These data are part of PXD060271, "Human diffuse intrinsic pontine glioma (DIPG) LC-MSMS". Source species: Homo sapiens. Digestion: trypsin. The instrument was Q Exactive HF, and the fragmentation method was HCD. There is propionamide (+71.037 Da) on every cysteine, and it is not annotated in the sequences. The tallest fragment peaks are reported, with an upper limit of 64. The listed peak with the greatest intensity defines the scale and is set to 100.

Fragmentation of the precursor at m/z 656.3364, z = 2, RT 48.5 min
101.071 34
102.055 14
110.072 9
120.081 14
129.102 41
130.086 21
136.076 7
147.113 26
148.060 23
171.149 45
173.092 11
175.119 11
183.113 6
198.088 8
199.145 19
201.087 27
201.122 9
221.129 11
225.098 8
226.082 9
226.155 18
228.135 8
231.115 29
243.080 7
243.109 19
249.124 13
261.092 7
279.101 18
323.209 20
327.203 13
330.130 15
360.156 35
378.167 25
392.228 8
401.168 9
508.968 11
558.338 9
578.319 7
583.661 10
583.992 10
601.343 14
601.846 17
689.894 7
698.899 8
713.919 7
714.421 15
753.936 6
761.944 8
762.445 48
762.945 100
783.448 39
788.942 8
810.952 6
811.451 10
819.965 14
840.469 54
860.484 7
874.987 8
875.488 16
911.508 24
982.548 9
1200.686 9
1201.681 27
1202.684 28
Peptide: AEEAAGPGAAALQR (confident)
Formula: C54H90N18O20
Calculated monoisotopic mass: 1310.6579 Da
Bonds covered: 7 of 13
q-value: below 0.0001
Source protein: BTB/POZ domain-containing protein 2 (BTBD2, Q9BX70)
Precursor neutral mass: 1310.658 Da
Assigned peaks:
- imm Q, 101.07
- imm E, 102.06
- a2+, 173.09
- y1+, 175.12
- b2+, 201.09
- b3+, 330.13
- y8++, 392.23
- b4+, 401.17
- y5+, 558.34
- y8+, 783.45
- y9+, 840.47
- y10+, 911.51
- y11+, 982.55